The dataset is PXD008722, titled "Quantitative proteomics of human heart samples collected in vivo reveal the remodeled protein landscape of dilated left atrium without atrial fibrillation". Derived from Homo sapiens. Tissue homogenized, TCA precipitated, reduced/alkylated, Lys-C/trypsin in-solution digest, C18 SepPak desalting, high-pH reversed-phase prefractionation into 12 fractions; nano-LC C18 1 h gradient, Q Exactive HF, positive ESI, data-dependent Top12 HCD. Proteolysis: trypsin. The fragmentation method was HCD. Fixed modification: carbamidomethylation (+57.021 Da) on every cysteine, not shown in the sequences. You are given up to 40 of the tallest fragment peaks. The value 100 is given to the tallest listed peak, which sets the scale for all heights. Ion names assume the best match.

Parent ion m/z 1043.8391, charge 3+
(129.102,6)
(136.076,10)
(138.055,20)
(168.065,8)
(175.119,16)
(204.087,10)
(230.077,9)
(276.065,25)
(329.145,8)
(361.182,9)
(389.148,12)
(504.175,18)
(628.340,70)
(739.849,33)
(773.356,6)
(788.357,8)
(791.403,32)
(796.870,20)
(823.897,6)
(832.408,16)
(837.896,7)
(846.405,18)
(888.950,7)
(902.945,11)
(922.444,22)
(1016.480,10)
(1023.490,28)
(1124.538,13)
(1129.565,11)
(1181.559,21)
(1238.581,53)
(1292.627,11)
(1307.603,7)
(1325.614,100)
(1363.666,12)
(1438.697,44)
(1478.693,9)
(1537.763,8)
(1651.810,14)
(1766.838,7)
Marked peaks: 136.076 = Imm-Y, 175.119 = y1, 230.077 = int(N[Deamidated]N), 276.065 = b2, 329.145 = int(N[Deamidated]NV), 361.182 = y3, 389.148 = b3, 504.175 = b4, 628.340 = y6, 739.849 = b12 2+, 773.356 = b6, 788.357 = b13-NH3 2+, 791.403 = y7, 796.870 = b13 2+, 837.896 = b14-NH3 2+, 846.405 = b14 2+, 902.945 = b15 2+, 922.444 = y8, 1016.480 = b8, 1023.490 = y9, 1124.538 = y10, 1129.565 = b9, 1181.559 = y11, 1238.581 = y12, 1292.627 = b10, 1307.603 = y13-H2O, 1325.614 = y13, 1363.666 = b11, 1438.697 = y14, 1478.693 = b12, 1537.763 = y15, 1651.810 = y16, 1766.838 = y17
Interpretation: CDIDIRKDLYAN[Deamidated]NVLSGGTTMYPGIADR, probability 99%
Modified residues: deamidation on N12
Chemical formula: C133H213N37O46S2
Share of listed intensity explained: 90%
Bond coverage: 21 of 27
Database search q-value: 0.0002
Neutral mass: 3128.495 Da